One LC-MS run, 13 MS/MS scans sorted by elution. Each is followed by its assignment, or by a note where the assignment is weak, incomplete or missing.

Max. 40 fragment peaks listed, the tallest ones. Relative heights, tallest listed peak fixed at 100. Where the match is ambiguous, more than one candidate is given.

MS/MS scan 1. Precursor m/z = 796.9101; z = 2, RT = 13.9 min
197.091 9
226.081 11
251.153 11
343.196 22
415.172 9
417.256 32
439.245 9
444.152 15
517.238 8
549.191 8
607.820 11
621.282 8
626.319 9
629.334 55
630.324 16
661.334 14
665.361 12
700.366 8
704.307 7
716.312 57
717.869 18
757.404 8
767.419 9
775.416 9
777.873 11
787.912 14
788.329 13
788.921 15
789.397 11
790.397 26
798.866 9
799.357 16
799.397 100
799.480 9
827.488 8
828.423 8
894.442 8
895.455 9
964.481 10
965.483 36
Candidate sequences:
  SAIALQDQHPN[Deamidated]KNR, probability 75%
  another sequence or form, probability 25%
Peak labels: [(343.196, "b4"), (417.256, "y3"), (629.334, "y5"), (661.334, "y11(2+)"), (717.869, "y12(2+)"), (894.442, "y7"), (964.481, "b9")]

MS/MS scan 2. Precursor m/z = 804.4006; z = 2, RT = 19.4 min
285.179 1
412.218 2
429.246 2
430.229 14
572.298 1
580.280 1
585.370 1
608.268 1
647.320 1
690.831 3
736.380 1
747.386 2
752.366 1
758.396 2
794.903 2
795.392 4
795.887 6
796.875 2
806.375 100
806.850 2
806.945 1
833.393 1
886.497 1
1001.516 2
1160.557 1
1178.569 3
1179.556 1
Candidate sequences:
  NLSEYDKNTIPN[Deamidated]AK, probability 90%
Peak labels: [(412.218, "y4-H2O"), (430.229, "y4"), (647.320, "y11(2+)"), (690.831, "y12(2+)"), (747.386, "y13(2+)"), (758.396, "y7"), (795.392, "parent-H2O(2+)"), (795.887, "parent-NH3(2+)"), (886.497, "y8"), (1001.516, "y9"), (1160.557, "b10-H2O"), (1178.569, "b10")]

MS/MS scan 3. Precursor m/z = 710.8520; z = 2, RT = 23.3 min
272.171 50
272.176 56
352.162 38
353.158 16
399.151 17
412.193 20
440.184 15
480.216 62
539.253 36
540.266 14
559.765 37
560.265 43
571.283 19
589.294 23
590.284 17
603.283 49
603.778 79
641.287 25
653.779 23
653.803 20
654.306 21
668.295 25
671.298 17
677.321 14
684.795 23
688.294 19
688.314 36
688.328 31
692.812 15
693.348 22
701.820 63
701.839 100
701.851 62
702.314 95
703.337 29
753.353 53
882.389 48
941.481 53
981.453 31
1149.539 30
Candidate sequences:
  N[Deamidated]HVQPIGMGVDPR, probability 40%
  another sequence or form, probability 60%
Peak labels: [(272.171, "y2"), (352.162, "b3"), (480.216, "b4"), (701.851, "parent-H2O(2+)"), (941.481, "y9"), (1149.539, "b11")]

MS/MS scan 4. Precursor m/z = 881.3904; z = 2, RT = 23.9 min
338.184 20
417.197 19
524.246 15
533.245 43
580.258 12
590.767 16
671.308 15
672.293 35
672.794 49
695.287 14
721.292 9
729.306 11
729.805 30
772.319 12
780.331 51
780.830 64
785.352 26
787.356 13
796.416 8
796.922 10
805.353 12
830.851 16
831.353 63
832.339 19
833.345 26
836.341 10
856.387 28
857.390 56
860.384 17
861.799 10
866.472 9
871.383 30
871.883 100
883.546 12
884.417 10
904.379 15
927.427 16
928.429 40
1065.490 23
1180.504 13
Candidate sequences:
  VTTDYDHAANFSEYK as its M+1 isotope, probability 99%
Peak labels: [(417.197, "b4"), (580.258, "b5"), (672.794, "y11(2+)"), (695.287, "b6"), (772.319, "y13-NH3(2+)"), (780.830, "y13(2+)"), (787.356, "y6"), (831.353, "y14(2+)"), (832.339, "b7"), (833.345, "b7 M+1"), (871.883, "parent-H2O(2+)")]

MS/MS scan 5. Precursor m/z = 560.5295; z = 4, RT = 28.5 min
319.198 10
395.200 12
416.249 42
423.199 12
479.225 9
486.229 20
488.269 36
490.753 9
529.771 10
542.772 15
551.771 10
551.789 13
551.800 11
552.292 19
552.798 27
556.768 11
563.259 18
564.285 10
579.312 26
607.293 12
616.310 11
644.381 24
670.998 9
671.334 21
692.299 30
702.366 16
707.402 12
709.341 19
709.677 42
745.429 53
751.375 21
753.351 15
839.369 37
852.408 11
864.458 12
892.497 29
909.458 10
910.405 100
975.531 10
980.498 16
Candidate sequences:
  LN[Deamidated]GHLKADDFFGTDKFPTSK, probability 85%
  another sequence or form, probability 15%
Peak labels: [(395.200, "a4"), (423.199, "b4"), (490.753, "y9(2+)"), (556.768, "b10(2+)"), (564.285, "y10(2+)"), (579.312, "y5"), (670.998, "y18(3+)"), (671.334, "y18(3+) M+1"), (707.402, "y6"), (709.341, "b13(2+)"), (852.408, "y15(2+)"), (980.498, "y9")]

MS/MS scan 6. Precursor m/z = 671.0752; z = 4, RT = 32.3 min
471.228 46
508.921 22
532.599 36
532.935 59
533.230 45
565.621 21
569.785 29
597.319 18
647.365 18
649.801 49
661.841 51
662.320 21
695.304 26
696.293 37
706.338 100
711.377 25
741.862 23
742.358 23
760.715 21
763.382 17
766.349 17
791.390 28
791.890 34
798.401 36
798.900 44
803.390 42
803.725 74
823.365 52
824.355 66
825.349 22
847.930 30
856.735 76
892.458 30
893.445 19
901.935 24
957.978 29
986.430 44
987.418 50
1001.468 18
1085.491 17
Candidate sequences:
  IC[Carbamidomethyl]EAFRPVTAEHIAVYGAYNDQR as its M+1 isotope, probability 60%
  IC[Carbamidomethyl]EAFRPVTAEHIAVYGAYN[Deamidated]DQR, probability 15%
  IC[Carbamidomethyl]EAFRPVTAEHIAVYGAYNDQ[Deamidated]R, probability 15%
Peak labels (top candidate): [(471.228, "b12(3+)"), (508.921, "b13(3+)"), (532.599, "b14(3+)"), (532.935, "b14(3+) M+1"), (565.621, "b15(3+)"), (695.304, "y5"), (706.338, "b12(2+)"), (766.349, "y6"), (798.401, "b14(2+)"), (798.900, "b14(2+) M+1"), (823.365, "y7"), (847.930, "b15(2+)"), (957.978, "b17(2+)"), (986.430, "y8"), (1085.491, "y9")]

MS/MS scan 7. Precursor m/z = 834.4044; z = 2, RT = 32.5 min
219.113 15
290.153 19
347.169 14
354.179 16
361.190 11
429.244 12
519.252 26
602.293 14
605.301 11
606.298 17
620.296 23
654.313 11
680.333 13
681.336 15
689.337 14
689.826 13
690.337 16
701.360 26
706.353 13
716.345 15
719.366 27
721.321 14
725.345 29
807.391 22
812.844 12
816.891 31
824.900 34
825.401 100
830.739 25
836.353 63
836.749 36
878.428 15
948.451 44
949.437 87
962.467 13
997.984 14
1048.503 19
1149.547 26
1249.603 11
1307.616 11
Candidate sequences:
  FAAAGTTVIDN[Deamidated]SSAWR, probability 98%
Peak labels: [(219.113, "b2"), (290.153, "b3"), (361.190, "b4"), (519.252, "b6"), (602.293, "b7-H2O"), (606.298, "y5"), (620.296, "b7"), (654.313, "y12(2+)"), (689.826, "y13(2+)"), (701.360, "b8-H2O"), (716.345, "y14-H2O(2+)"), (719.366, "b8"), (721.321, "y6"), (725.345, "y14(2+)"), (825.401, "parent-H2O(2+)"), (836.353, "y7"), (949.437, "y8"), (1048.503, "y9"), (1149.547, "b12"), (1307.616, "b14")]

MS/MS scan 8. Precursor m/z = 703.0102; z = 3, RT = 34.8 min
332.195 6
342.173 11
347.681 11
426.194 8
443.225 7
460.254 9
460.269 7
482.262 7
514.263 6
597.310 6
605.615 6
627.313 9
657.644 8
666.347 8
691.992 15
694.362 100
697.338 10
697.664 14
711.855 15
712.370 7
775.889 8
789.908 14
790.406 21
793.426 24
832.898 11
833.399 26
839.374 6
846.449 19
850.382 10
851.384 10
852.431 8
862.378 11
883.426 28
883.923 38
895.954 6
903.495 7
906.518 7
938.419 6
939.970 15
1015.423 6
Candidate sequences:
  NNLTNQ[Deamidated]DVDWLVPHQANK, probability 40%
  NNLTN[Deamidated]QDVDWLVPHQANK, probability 40%
  another sequence or form, probability 20%
These differ only in where the modification sits.
Peak labels (top candidate): [(332.195, "y3"), (342.173, "b3"), (347.681, "y6(2+)"), (426.194, "b4-NH3"), (443.225, "b4"), (460.254, "y4"), (514.263, "internal VDWL"), (597.310, "y5"), (694.362, "y6"), (697.338, "parent-NH3(3+)"), (775.889, "y13(2+)"), (793.426, "y7"), (832.898, "y14(2+)"), (883.426, "y15(2+)"), (883.923, "y15(2+) M+1"), (906.518, "y8"), (939.970, "y16(2+)"), (1015.423, "b9")]

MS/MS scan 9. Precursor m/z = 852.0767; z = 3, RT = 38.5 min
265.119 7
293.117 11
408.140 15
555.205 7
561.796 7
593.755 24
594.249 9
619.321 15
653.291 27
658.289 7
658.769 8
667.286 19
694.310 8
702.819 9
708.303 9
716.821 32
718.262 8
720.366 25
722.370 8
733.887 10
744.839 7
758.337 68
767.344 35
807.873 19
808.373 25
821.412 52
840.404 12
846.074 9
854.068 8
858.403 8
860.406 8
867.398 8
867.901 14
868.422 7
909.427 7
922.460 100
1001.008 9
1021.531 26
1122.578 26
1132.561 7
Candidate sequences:
  YEDFYKNEPFVTVTTTNINMK, probability 75%
  another sequence or form, probability 25%
Peak labels: [(265.119, "a2"), (408.140, "b3"), (555.205, "b4"), (561.796, "y10(2+)"), (593.755, "b9(2+)"), (619.321, "y5"), (658.289, "b10-H2O(2+)"), (658.769, "b10-NH3(2+)"), (667.286, "b10(2+)"), (708.303, "b11-NH3(2+)"), (716.821, "b11(2+)"), (718.262, "b5"), (720.366, "y6"), (758.337, "b12-H2O(2+)"), (767.344, "b12(2+)"), (807.873, "b13-H2O(2+)"), (808.373, "b13-NH3(2+)"), (821.412, "y7"), (846.074, "parent-H2O(3+)"), (858.403, "b14-H2O(2+)"), (867.398, "b14(2+)"), (867.901, "b14(2+) M+1"), (922.460, "y8"), (1021.531, "y9"), (1122.578, "y10")]

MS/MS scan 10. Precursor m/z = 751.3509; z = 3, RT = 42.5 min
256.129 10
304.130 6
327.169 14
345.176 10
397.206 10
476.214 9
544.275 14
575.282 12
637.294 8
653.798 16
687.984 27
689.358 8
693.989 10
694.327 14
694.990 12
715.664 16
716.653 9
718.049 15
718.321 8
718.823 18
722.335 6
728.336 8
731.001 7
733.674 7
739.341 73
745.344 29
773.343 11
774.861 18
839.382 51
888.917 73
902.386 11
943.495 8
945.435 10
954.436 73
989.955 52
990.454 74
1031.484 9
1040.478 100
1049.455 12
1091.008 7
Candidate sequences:
  ATLAM[Oxidation]AELEKEFENDFYSK, probability 75%
  another sequence or form, probability 25%
Peak labels: [(397.206, "y3"), (544.275, "y4"), (575.282, "b6"), (653.798, "y10(2+)"), (693.989, "y17(3+)"), (694.327, "y17(3+) M+1"), (718.321, "y11(2+)"), (745.344, "parent-H2O(3+)"), (773.343, "y6"), (774.861, "y12(2+)"), (839.382, "y13(2+)"), (902.386, "y7"), (1040.478, "y17(2+)"), (1049.455, "y8"), (1091.008, "y18(2+)")]

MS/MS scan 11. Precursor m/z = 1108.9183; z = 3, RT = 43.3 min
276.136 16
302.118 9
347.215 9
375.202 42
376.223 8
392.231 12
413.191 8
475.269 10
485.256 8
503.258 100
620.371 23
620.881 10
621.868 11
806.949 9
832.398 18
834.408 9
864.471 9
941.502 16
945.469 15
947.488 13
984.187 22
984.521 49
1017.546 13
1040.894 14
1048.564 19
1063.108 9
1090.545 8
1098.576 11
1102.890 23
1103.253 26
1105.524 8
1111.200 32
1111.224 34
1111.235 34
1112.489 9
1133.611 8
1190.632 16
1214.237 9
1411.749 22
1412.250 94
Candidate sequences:
  GFAVQPTMINGLPGLTN[Deamidated]GSLDPANIDKIEVIK as its M+1 isotope, probability 30%
  GFAVQPTMIN[Deamidated]GLPGLTNGSLDPANIDKIEVIK as its M+1 isotope, probability 25%
  another sequence or form, probability 45%
Peak labels (top candidate): [(276.136, "b3"), (375.202, "b4"), (475.269, "a5"), (485.256, "b5-H2O"), (503.258, "b5"), (620.371, "y11(2+)"), (832.398, "b8"), (945.469, "b9")]

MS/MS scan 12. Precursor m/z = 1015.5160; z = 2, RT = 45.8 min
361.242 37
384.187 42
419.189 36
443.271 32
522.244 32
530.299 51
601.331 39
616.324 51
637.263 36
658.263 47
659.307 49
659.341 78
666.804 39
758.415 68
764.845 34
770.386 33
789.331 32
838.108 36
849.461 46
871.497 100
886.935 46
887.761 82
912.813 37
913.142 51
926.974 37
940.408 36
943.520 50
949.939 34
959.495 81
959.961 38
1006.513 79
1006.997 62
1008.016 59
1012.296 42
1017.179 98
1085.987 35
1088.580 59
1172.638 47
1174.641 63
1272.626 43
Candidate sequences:
  IAN[Deamidated]DNESLVMALVENIQR, probability 45%
  IANDN[Deamidated]ESLVMALVENIQR, probability 20%
  another sequence or form, probability 35%
These differ only in where the modification sits.
Peak labels (top candidate): [(530.299, "y4"), (658.263, "b6"), (659.341, "y5"), (758.415, "y6"), (871.497, "y7"), (940.408, "b9-NH3"), (1006.513, "parent-H2O(2+)"), (1006.997, "parent-NH3(2+)"), (1172.638, "y10"), (1272.626, "b12")]

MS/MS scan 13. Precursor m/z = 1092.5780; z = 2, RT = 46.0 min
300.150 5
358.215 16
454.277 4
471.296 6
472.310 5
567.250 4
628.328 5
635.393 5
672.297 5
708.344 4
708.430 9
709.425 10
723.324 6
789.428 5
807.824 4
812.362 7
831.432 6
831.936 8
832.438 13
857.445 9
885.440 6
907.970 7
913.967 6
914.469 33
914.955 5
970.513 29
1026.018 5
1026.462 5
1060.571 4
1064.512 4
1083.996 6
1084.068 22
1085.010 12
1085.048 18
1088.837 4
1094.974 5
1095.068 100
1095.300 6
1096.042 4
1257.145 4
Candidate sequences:
  MILLN[Deamidated]GNQTM[Oxidation]VLMTSFLLK, probability 40%
  MILLN[Deamidated]GNQTMVLM[Oxidation]TSFLLK, probability 15%
  another sequence or form, probability 45%
These differ only in where the modification sits.
Peak labels (top candidate): [(358.215, "b3"), (471.296, "b4"), (708.430, "y6"), (857.445, "y15(2+)"), (885.440, "b8"), (913.967, "y16(2+)"), (970.513, "y17(2+)"), (1060.571, "parent-CH4SO(2+)"), (1084.068, "parent-NH3(2+)")]

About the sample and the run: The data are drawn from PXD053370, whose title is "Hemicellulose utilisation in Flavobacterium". Sampled organism(s): Flavobacterium sp. F52. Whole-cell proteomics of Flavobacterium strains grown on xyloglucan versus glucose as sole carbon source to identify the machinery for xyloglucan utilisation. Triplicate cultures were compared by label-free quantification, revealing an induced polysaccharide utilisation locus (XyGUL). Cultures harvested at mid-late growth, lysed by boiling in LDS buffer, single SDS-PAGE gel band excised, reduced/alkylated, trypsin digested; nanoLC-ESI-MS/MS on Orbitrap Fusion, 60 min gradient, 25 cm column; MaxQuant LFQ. The protease here was trypsin. Acquisition instrument: Orbitrap Fusion.